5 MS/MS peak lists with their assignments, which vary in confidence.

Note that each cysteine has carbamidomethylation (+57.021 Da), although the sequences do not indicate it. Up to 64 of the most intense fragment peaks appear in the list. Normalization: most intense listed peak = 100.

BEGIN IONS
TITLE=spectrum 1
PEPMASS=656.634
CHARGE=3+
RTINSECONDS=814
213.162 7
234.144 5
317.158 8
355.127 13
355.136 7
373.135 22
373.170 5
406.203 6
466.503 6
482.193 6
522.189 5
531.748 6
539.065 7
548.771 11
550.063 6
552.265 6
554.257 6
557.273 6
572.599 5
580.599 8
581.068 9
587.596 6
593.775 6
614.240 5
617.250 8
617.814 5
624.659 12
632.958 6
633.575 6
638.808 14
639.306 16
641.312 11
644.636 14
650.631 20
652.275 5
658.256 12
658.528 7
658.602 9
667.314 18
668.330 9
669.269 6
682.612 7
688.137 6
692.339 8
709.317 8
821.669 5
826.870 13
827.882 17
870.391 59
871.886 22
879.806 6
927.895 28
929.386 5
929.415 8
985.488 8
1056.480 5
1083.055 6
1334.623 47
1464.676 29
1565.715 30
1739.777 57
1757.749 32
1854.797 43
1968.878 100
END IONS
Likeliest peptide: IDSSTMGYQICNHINSK (99%)
Fragment matches: 870.391 y15++ | 1739.777 y15 | 1854.797 y16 | 1565.715 y13 | 1464.676 y12 | 927.895 y16++ | 650.631 parent-H2O+++ | 667.314 y11++ | 639.306 y10++ iso1 | 638.808 y10++ | 826.870 y14++ | 548.771 y9-NH3++ | 580.599 y15+++ | 617.250 b6-H2O | 985.488 y8 | 557.273 y9++ | 234.144 y2

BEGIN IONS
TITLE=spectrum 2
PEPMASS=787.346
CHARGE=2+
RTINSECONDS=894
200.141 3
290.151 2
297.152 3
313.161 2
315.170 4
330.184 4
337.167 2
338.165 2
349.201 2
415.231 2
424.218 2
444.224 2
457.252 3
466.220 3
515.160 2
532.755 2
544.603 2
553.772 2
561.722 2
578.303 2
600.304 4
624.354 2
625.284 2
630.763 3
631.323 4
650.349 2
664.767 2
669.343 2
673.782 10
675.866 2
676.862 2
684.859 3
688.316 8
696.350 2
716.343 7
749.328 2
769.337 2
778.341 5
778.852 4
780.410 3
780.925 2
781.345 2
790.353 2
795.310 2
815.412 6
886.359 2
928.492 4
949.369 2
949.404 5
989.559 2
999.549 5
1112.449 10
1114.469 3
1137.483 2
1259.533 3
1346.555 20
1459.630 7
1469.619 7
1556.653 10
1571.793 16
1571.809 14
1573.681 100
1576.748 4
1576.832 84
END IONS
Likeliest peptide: NLSFYCTGGHFDR (99%)
Fragment matches: 1573.681 parent | 1346.555 y11 | 1112.449 y9 | 673.782 y11++ | 688.316 y6 | 1459.630 y12 | 949.404 y8 | 778.341 parent-H2O++ | 315.170 b3 | 200.141 a2 | 297.152 b3-H2O | 1259.533 y10 | 886.359 b7 | 444.224 b4-H2O | 1137.483 b10 | 290.151 y2 | 664.767 y11-H2O++

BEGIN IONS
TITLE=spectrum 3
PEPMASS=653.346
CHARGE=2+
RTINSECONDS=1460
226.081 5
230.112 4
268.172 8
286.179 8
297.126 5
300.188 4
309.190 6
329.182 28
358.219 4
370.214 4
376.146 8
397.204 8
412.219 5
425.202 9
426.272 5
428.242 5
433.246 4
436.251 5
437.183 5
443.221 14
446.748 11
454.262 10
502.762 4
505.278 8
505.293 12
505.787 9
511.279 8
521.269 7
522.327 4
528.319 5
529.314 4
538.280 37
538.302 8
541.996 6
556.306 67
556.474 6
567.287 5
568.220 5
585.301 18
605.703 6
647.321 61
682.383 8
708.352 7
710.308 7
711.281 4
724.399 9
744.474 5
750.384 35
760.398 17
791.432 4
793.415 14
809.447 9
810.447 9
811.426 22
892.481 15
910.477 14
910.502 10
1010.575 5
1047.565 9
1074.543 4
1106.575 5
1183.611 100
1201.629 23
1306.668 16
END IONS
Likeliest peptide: TVQNIPASVVMF (99%)
Fragment matches: 556.306 b5 | 750.384 y7 | 329.182 b3 | 811.426 b8 | 585.301 internal-PASVVM | 892.481 b9-H2O | 793.415 b8-H2O | 443.221 b4 | 910.502 b9 | 454.262 internal-PASVV | 724.399 b7 | 538.302 b5-H2O | 297.126 y2

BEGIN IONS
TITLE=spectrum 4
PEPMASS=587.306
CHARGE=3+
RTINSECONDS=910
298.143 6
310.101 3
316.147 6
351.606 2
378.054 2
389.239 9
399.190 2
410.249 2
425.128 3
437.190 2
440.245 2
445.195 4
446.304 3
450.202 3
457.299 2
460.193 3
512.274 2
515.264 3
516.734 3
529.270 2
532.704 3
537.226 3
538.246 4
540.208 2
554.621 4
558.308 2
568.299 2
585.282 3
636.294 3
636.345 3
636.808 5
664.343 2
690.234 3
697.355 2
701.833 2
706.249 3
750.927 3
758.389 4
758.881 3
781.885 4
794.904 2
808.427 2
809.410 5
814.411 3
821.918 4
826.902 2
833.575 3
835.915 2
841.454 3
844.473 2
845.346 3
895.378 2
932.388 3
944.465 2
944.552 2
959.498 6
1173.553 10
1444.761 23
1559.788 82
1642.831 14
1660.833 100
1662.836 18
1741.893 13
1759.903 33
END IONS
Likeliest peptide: VTDETVRN(+0.98)DLINLEK (80%); alternatively VTDETVRNDLIN(+0.98)LEK (15%)
The peaks do not settle the modification site.
Fragment matches for the leading candidate: 1660.833 y14 | 1559.788 y13 | 1759.903 parent | 1444.761 y12 | 1642.831 y14-H2O | 389.239 y3 | 298.143 b3-H2O | 959.498 y8 | 316.147 b3 | 821.918 y14-H2O++ | 445.195 b4 | 450.202 b8-NH3++ | 558.308 y9++ | 844.473 y7

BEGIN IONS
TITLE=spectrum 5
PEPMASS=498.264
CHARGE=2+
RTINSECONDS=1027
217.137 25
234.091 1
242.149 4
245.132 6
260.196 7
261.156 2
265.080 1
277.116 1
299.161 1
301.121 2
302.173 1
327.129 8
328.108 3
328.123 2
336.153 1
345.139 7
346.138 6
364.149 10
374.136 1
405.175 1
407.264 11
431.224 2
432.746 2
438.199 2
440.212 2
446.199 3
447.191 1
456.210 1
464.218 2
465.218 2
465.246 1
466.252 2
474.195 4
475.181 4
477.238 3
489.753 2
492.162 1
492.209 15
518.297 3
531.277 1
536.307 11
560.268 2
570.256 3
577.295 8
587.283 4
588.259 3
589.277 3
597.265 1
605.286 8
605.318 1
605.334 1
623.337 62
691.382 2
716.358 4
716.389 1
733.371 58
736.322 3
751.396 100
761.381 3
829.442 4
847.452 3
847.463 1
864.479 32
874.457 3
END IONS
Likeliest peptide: MLQSEFIK (99%)
Fragment matches: 751.396 y6 | 623.337 y5 | 864.479 y7 | 217.137 a2 | 492.209 internal-QSEF | 536.307 y4 | 407.264 y3 | 364.149 internal-SEF | 327.129 internal-QSE-H2O | 345.139 internal-QSE | 260.196 y2 | 346.138 internal-SEF-H2O | 245.132 b2 | 242.149 internal-LQ | 847.452 y7-NH3 | 518.297 y4-H2O | 432.746 y7++ | 489.753 parent-NH3++ | 277.116 internal-EF | 605.334 y5-H2O

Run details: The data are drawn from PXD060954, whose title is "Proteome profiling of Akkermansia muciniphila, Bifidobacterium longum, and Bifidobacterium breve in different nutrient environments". The sample under study is from Akkermansia muciniphila ATCC BAA-835. Cell pellets lysed in 8 M urea, reduced, FASP alkylation and trypsin digestion, C18 ZipTip desalting; nanoElute C18 (25 cm Aurora) separation on a timsTOF Pro in positive DDA-PASEF mode; spectral counting (NSAF) quantification. Experimental condition: strain: ATCC BAA-835; treatment: monoculture; medium: BHI base medium; material: cell pellet; time: 24 h. Cleavage enzyme: trypsin. Data were collected on timsTOF Pro.